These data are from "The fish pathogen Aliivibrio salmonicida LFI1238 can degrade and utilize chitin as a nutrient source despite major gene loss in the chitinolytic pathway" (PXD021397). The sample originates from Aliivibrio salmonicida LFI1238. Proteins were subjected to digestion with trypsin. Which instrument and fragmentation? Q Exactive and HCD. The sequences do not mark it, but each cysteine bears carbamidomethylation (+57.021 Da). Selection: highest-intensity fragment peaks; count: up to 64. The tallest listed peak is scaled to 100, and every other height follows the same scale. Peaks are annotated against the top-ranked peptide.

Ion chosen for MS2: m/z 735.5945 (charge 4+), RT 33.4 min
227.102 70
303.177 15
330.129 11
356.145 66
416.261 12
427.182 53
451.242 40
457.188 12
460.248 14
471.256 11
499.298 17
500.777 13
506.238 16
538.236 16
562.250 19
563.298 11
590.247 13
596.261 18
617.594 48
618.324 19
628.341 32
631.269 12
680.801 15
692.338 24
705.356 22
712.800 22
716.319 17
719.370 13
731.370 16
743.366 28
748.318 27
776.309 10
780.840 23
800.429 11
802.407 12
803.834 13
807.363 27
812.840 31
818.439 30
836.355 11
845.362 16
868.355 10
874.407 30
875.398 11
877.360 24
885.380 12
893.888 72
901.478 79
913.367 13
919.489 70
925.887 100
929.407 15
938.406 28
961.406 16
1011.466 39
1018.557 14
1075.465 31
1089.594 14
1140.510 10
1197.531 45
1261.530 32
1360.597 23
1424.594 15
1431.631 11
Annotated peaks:
| m/z | ion |
|---|---|
| 303.177 | y2 +QR |
| 416.261 | y3 +I |
| 563.298 | y4 +M(ox) |
| 692.338 | y5 +E |
| 807.363 | y6 +D |
| 938.406 | y7 +M |
| 1075.465 | y8 +H |
| 538.236 | y8^2+ |
| 1261.530 | y10 +GE |
| 631.269 | y10^2+ |
| 1424.594 | y11 +Y |
| 712.800 | y11^2+ |
| 748.318 | y12^2+ +A |
| 812.840 | y13^2+ +E |
| 877.360 | y14^2+ +E |
| 925.887 | y15^2+ +P |
| 617.594 | y15^3+ |
| 961.406 | y16^2+ +A |
| 471.256 | b5 |
| 618.324 | b6 +F |
| 705.356 | b7 +S |
| 818.439 | b8 +I |
| 919.489 | b9 +T |
| 460.248 | b9^2+ |
| 1018.557 | b10 +V |
| 1089.594 | b11 +A |
| 499.298 | y4-CH4SO |
| 628.341 | y5-CH4SO |
| 743.366 | y6-CH4SO |
| 874.407 | y7-CH4SO |
| 1011.466 | y8-CH4SO |
| 506.238 | y8-CH4SO^2+ |
| 1140.510 | y9-CH4SO |
| 1197.531 | y10-CH4SO |
| 1360.597 | y11-CH4SO |
| 680.801 | y11-CH4SO^2+ |
| 1431.631 | y12-CH4SO |
| 716.319 | y12-CH4SO^2+ |
| 780.840 | y13-CH4SO^2+ |
| 803.834 | y13-H2O^2+ |
| 845.362 | y14-CH4SO^2+ |
| 868.355 | y14-H2O^2+ |
| 893.888 | y15-CH4SO^2+ |
| 929.407 | y16-CH4SO^2+ |
| 800.429 | b8-H2O |
| 901.478 | b9-H2O |
| 451.242 | b9-H2O^2+ |
| 500.777 | b10-H2O^2+ |
| 227.102 | PE internal |
| 330.129 | EEA internal |
| 356.145 | PEE internal |
| 427.182 | APEE internal |
| 590.247 | PEEAY internal |
Possible identities:
1. VAGDKFSITVAPEEAYGEHMDEM(ox)IQR, probability 99%
Molecular formula: C126H195N33O44S2 | Calculated monoisotopic mass: 2938.3477 Da | Cleavages seen: 19 of 25 | Protein: Peptidyl-prolyl cis-trans isomerase (slyD, B6EPN3) | Residues: 53-78 | Taxon: Aliivibrio salmonicida | Measured neutral mass: 2938.349 Da | Order not fixed by the main ion series: V1-K5, G17-E18, Q25-R26